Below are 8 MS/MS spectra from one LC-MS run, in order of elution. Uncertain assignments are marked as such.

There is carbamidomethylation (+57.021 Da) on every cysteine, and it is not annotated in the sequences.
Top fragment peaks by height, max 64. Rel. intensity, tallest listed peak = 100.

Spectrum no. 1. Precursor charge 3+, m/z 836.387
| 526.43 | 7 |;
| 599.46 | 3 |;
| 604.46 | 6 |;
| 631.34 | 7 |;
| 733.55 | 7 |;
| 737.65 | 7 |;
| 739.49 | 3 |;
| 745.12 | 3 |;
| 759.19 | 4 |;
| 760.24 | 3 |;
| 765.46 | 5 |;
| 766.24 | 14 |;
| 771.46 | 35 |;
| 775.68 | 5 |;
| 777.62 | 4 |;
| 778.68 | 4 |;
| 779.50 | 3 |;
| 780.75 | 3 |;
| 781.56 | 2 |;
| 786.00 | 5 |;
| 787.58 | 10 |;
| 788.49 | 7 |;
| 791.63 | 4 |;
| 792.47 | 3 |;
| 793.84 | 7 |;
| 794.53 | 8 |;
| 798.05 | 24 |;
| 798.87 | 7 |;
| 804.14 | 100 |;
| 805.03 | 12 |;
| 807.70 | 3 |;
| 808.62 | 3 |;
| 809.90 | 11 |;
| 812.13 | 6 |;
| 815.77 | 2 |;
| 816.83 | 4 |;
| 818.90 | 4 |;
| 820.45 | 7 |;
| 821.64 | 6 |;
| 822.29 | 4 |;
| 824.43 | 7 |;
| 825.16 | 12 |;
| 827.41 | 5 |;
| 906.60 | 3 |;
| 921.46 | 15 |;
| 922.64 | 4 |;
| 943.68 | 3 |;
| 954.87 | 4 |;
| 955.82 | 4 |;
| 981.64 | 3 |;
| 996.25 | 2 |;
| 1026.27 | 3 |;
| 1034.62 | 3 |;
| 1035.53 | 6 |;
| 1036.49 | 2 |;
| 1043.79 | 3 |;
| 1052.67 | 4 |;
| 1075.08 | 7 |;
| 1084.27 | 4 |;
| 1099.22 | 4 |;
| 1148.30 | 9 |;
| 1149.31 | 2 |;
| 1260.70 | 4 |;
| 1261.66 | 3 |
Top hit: LVKEES(ph)ARSS(ph)PELTSESLTQR, probability 0.60; or LVKEESARS(ph)S(ph)PELTSESLTQR, probability 0.25; or LVKEES(ph)ARS(ph)SPELTSESLTQR, probability 0.10
Localization is not certain.
Peak identities (first sequence):
804.14 parent-H3PO4(3+)
921.46 y8
766.24 b6
1148.30 y19(2+)
733.55 y6
604.46 y5
1260.70 y11
922.64 y8 iso1
1034.62 y9
1261.66 y11 iso1
739.49 b7-H3PO4
745.12 b13-H3PO4(2+)
599.46 b5

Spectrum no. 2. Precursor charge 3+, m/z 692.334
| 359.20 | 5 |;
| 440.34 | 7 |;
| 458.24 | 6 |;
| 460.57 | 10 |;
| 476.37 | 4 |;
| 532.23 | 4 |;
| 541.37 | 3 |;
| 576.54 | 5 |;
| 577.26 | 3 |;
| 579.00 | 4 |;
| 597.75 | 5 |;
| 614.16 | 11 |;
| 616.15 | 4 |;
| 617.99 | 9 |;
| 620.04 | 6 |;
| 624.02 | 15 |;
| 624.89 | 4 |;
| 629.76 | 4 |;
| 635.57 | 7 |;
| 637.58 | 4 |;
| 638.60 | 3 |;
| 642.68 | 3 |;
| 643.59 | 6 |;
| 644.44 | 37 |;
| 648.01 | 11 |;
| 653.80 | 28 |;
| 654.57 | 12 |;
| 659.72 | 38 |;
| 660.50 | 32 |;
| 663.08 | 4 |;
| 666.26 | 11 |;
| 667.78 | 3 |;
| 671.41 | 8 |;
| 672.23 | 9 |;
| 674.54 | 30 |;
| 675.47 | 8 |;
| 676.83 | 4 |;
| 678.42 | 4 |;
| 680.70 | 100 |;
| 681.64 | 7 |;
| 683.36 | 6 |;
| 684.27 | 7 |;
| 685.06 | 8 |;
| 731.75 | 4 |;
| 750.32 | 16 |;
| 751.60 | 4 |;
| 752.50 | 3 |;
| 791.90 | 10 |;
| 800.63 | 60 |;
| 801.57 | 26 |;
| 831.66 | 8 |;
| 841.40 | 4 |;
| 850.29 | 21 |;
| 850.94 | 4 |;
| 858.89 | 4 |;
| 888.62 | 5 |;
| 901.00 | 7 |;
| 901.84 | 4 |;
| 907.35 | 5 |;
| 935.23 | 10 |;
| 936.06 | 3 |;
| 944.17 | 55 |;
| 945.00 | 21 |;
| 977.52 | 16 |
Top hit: STSTVTLFSGGGAKS(ph)PGTPSR, probability 0.85; or STSTVTLFS(ph)GGGAKSPGTPSR, probability 0.05
Localization is not certain.
Peak identities (first sequence):
800.63 y16(2+)
944.17 y19(2+)
659.72 parent-H3PO4(3+)
644.44 y14-H3PO4(2+)
750.32 y15(2+)
648.01 b14(2+)
614.16 y6
672.23 b7-H2O
458.24 b5-H2O
683.36 y7-H3PO4
476.37 b5
577.26 b6

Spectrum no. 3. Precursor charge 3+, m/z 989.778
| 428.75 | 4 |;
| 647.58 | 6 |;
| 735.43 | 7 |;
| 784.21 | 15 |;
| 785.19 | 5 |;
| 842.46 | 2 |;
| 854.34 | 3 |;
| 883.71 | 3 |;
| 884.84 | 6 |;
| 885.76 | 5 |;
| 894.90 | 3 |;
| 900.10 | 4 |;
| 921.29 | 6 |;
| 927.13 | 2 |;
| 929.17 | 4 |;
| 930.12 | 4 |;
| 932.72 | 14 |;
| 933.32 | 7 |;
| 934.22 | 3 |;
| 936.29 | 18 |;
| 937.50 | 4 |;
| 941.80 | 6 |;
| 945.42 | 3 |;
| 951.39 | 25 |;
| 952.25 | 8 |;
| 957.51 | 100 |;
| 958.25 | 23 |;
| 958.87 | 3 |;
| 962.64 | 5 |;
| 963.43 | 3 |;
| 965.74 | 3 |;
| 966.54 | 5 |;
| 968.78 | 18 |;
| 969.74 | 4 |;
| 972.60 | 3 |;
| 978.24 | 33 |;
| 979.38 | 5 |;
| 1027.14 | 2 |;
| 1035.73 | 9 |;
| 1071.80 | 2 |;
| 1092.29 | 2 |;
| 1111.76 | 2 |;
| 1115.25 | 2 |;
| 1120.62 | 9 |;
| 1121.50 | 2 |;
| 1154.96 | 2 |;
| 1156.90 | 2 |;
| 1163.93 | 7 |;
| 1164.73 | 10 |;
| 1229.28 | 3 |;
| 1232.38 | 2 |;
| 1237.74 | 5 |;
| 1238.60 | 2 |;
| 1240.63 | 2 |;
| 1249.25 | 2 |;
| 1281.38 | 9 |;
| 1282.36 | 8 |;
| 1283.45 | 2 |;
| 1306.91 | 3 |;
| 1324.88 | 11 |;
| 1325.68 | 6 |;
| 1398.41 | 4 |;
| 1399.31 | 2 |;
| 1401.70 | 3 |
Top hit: ATFSSM(ox)SGLDSVSDSGEGRGS(ph)PLREVSR, probability 0.80; or ATFSSM(ox)SGLDSVSDSGEGRGSPLREVS(ph)R, probability 0.10; or ATFSSM(ox)SGLDSVSDS(ph)GEGRGSPLREVSR, probability 0.05
Localization is not certain.
Peak identities (first sequence):
957.51 parent-H3PO4(3+)
978.24 y18(2+)
784.21 y14(2+)
932.72 y26(3+)
1324.88 y25(2+)
1035.73 y19(2+)
1120.62 y21(2+)
1281.38 y24(2+)
884.84 y16(2+)
1237.74 y23(2+)
1398.41 y26(2+)
428.75 y7(2+)
929.17 y18-H3PO4(2+)
1401.70 b14
1092.29 y20(2+)

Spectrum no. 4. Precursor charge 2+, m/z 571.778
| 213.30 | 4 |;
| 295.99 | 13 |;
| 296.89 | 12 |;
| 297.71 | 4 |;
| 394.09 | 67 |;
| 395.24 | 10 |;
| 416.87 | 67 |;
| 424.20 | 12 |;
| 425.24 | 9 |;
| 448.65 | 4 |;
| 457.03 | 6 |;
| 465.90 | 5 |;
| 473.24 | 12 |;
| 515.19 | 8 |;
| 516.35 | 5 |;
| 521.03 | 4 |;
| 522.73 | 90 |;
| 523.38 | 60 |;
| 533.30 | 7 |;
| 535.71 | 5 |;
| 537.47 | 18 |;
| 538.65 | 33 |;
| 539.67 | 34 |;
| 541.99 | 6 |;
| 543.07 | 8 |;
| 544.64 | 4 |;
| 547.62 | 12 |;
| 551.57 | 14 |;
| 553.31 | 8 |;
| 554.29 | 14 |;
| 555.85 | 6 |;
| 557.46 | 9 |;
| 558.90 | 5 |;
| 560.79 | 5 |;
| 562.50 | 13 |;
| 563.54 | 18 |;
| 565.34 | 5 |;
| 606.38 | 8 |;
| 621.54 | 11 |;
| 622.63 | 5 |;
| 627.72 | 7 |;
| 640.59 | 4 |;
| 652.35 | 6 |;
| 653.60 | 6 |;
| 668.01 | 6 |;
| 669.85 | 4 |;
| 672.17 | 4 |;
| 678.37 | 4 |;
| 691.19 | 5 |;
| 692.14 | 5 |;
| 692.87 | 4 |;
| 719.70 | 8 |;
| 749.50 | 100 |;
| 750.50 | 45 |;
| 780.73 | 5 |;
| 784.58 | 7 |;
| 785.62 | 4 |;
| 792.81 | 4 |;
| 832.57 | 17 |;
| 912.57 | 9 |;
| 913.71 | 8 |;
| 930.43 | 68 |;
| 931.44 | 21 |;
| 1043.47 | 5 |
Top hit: VLT(ph)PDLYNK, probability 0.99
Peak identities:
749.50 y6
522.73 parent-H3PO4(2+)
930.43 y7
394.09 b3
416.87 y7-H3PO4(2+)
750.50 y6 iso1
931.44 y7 iso1
537.47 y4
832.57 y7-H3PO4
295.99 b3-H3PO4
424.20 y3
473.24 b4-H2O or y8-H3PO4(2+)
621.54 b6-H3PO4
395.24 b3 iso1
606.38 b5
784.58 b7-H3PO4
652.35 y5
465.90 y7(2+)
622.63 b6-H3PO4 iso1
1043.47 y8
785.62 b7-H3PO4 iso1
213.30 b2

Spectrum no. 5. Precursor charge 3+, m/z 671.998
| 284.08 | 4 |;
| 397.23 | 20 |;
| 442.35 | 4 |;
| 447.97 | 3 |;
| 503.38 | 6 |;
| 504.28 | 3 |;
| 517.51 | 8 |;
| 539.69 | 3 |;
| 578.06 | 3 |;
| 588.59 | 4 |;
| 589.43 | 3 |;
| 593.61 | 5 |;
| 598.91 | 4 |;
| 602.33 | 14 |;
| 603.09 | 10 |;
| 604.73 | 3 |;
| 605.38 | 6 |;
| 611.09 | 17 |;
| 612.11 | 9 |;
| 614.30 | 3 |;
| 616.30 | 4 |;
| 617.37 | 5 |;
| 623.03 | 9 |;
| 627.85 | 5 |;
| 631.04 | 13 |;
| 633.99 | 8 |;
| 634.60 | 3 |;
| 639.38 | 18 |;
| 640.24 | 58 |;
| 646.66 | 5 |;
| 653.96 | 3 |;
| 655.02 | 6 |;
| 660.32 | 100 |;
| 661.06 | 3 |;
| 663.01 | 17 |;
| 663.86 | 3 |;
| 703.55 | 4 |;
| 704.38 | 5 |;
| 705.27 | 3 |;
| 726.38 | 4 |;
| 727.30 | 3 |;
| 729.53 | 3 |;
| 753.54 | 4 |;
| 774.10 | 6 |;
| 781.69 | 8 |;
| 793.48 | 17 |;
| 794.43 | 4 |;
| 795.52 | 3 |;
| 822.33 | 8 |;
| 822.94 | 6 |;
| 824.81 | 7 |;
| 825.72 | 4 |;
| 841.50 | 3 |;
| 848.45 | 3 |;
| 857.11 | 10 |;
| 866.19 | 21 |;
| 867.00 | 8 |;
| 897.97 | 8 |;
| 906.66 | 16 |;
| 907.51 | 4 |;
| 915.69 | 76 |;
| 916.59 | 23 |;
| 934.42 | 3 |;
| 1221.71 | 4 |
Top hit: AIVSPFHSPPSTPSS(ph)PGIR, probability 0.90; or AIVSPFHSPPSTPS(ph)SPGIR, probability 0.05
Localization is not certain.
Peak identities (first sequence):
660.32 b13(2+)
915.69 y17(2+)
866.19 y16(2+)
397.23 y7(2+)
639.38 parent-H3PO4(3+)
611.09 b12(2+) or y17(3+)
793.48 y7
906.66 y17-H2O(2+)
602.33 b12-H2O(2+)
857.11 y16-H2O(2+)
623.03 y12-H2O(2+)
517.51 b10(2+)
703.55 b14(2+)
1221.71 b12
794.43 y7 iso1
284.08 b3

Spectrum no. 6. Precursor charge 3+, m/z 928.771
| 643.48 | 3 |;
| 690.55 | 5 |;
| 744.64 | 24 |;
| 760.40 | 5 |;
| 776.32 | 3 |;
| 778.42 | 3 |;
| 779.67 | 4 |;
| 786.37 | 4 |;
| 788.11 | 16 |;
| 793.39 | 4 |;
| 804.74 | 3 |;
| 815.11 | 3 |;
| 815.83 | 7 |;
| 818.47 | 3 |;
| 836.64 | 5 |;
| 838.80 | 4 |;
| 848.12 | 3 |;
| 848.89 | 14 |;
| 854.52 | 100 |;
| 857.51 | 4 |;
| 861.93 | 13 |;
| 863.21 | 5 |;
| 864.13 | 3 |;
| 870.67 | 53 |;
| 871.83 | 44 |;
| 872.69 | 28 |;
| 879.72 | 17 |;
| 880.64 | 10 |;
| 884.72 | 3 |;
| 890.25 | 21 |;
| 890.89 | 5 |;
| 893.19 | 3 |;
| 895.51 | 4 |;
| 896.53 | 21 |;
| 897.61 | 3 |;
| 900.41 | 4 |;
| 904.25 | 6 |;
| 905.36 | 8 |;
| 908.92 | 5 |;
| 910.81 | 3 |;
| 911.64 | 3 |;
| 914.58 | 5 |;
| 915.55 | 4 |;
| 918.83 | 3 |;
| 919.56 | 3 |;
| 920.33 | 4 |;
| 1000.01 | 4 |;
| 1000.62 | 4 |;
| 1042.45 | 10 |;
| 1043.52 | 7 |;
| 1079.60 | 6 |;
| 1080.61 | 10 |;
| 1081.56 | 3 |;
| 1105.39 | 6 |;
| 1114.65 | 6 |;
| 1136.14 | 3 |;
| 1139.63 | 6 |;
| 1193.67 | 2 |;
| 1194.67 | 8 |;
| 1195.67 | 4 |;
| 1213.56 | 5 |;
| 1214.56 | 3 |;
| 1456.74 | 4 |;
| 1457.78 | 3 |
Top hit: (pyro)-QIPSS(ph)PLQQPASPNHPGDSPLPTEAR, probability 0.70; or (pyro)-QIPS(ph)SPLQQPASPNHPGDSPLPTEAR, probability 0.20
Localization is not certain.
Peak identities (first sequence):
854.52 y24(3+)
870.67 y8
744.64 y14(2+)
788.11 y15(2+)
1042.45 b9 or y10
908.92 b18-H3PO4(2+)
914.58 b8
1000.01 y19(2+)
786.37 b7
900.41 b17(2+)

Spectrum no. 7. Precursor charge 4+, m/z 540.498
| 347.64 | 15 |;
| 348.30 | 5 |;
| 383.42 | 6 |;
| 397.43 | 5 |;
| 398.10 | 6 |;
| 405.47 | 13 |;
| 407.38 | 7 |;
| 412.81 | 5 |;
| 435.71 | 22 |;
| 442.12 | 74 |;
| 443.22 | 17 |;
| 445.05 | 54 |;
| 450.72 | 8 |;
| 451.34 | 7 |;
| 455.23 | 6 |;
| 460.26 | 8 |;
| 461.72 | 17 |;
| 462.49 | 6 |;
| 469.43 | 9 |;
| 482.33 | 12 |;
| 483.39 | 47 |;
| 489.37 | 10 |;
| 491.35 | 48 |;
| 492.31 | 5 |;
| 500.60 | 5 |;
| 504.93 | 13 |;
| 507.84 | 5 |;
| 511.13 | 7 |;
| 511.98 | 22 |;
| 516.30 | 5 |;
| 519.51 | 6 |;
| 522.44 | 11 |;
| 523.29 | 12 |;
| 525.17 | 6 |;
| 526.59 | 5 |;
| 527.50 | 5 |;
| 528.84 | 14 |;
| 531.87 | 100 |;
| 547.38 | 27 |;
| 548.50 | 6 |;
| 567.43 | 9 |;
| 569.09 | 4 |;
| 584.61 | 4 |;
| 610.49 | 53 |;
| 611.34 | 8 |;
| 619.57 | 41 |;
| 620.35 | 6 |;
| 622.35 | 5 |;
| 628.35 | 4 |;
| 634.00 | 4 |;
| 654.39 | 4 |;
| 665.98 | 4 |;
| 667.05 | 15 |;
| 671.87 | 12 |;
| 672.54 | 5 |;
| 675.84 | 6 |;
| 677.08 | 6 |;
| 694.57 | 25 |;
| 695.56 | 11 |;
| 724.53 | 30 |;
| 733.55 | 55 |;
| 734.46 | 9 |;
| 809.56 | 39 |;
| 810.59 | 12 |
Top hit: RTS(ph)DSHEDAGTLDFSSLLK, probability 0.45; or RTSDS(ph)HEDAGTLDFSSLLK, probability 0.35; or RT(ph)SDSHEDAGTLDFSSLLK, probability 0.15
Localization is not certain.
Peak identities (first sequence):
733.55 b13(2+)
610.49 b11-H2O(2+)
491.35 b9-H3PO4(2+)
619.57 b11(2+)
809.56 y7
724.53 b13-H2O(2+)
547.38 y5
694.57 y6
667.05 b12-H2O(2+)
504.93 b8(2+)
405.47 y7(2+)
523.29 b4-NH3
671.87 b18(3+)
695.56 y6 iso1
567.43 b15(3+) or y11-H2O(2+)
460.26 y4
548.50 y5 iso1

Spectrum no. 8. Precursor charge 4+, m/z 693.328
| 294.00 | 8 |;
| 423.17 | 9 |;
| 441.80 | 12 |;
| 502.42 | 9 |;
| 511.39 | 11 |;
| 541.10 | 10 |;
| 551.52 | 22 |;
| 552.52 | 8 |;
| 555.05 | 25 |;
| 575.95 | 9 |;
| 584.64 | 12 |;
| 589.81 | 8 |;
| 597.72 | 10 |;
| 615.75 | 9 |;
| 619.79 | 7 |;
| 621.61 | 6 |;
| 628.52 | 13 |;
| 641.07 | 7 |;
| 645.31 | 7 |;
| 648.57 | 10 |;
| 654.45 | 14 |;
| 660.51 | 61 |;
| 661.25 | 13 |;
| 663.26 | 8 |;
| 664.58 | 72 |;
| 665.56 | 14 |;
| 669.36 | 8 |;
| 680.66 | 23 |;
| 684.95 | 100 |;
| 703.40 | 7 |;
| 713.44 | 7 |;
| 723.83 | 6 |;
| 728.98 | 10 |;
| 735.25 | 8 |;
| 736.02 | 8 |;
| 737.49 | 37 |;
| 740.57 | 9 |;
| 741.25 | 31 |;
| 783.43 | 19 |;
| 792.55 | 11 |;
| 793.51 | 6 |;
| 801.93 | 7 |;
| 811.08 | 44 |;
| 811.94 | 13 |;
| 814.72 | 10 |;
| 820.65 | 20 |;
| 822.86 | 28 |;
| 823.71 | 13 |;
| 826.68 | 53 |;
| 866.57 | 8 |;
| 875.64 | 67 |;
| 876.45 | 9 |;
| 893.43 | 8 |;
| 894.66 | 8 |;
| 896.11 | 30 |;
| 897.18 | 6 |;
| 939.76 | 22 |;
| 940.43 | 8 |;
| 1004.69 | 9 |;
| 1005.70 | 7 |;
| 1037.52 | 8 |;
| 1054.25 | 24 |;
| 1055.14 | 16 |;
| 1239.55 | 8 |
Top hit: KRIEGGSS(ph)NVFSMFEQTQIQEFK, probability 0.40; or KRIEGGSSNVFS(ph)MFEQTQIQEFK, probability 0.30; or KRIEGGS(ph)SNVFSMFEQTQIQEFK, probability 0.25
Localization is not certain.
Peak identities (first sequence):
664.58 y5
660.51 b17(3+)
826.68 b15-H3PO4(2+) or b21(3+)
811.08 b14(2+)
737.49 b13(2+)
555.05 b10(2+)
1054.25 b18(2+)
551.52 y4
939.76 b16(2+)
665.56 y5 iso1
628.52 b11(2+)
584.64 b5
792.55 y6
575.95 y9(2+)
1004.69 y8-NH3
423.17 y3
893.43 y7
1239.55 b21(2+)
866.57 b15-H2O(2+)
552.52 y4 iso1
703.40 b18(3+)
1005.70 y8-NH3 iso1
793.51 y6 iso1

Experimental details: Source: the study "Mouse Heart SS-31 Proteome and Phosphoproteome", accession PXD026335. The biological source of the sample is Mus musculus. Conditions of this sample: material: heart; extract: phosphopeptide enrichment (Fe-IMAC); method: LTQ Orbitrap Velos, CID ion trap MS/MS. Proteolysis: trypsin. Frag. method: CID. The fragment scans are low resolution (about ±0.5 m/z).